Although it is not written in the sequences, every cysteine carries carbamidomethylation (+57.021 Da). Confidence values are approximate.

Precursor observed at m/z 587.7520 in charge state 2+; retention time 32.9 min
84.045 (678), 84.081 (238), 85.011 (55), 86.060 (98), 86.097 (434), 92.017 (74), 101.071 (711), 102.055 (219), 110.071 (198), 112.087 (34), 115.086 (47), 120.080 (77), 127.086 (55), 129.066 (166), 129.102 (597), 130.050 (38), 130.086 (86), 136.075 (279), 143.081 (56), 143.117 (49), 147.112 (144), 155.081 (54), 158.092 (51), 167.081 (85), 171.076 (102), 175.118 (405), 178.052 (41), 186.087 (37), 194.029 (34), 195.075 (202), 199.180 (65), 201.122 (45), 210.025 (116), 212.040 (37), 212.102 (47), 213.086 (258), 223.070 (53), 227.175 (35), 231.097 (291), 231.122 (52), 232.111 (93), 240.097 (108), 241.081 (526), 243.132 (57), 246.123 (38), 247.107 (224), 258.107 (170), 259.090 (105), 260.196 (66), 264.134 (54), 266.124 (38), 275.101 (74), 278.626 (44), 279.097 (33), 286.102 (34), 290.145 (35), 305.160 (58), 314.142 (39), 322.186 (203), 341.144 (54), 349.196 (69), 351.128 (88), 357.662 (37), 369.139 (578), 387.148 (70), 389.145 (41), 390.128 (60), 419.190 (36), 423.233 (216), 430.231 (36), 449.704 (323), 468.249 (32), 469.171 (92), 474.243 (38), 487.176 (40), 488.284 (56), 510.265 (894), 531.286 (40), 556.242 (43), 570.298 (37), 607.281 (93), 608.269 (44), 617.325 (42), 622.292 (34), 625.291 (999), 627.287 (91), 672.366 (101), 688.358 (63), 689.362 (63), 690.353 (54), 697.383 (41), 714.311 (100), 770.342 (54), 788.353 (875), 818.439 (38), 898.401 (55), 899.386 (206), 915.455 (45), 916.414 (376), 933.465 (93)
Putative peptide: EEQYN[Deamidated]STFR [0.99]
Elemental formula: C50H71N13O20
Theoretical neutral mass: 1173.4938 Da
Cleavages seen: 7 of 8
Species: Homo sapiens
Measured neutral mass: 1173.489 Da
Order not fixed by the main ion series: none
Labelled peaks: 625.29 y5+ | 510.27 y4+ | 788.35 y6+ | 101.07 Imm-Q | 84.05 Imm-E-H2O | 369.14 b3-H2O+ | 241.08 b2-H2O+ | 175.12 y1+ | 916.41 y7+ | 449.70 y7-H2O++ | 231.10 a2+ | 136.08 Imm-Y | 102.06 a1+ | 423.23 y3+ | 899.39 y7-NH3+ | 322.19 y2+ | 258.11 int(EQ) | 240.10 int(EQ-H2O) | 259.09 b2+ | 607.28 y5-H2O+ | 120.08 Imm-F | 387.15 b3+ | 305.16 y2-NH3+ | 898.40 y7-H2O+ | 770.34 y6-H2O+ | 158.09 y1-NH3+ | 608.27 y5-NH3+ | 112.09 Imm-R-NH3 | 279.10 int(YN[Deamidated])

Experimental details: The sample analysed here came from Homo sapiens. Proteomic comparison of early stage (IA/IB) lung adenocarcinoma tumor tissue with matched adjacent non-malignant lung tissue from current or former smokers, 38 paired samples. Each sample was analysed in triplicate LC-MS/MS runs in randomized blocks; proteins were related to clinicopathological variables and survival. Enzymatic digestion was performed using trypsin. Which fragmentation method? HCD.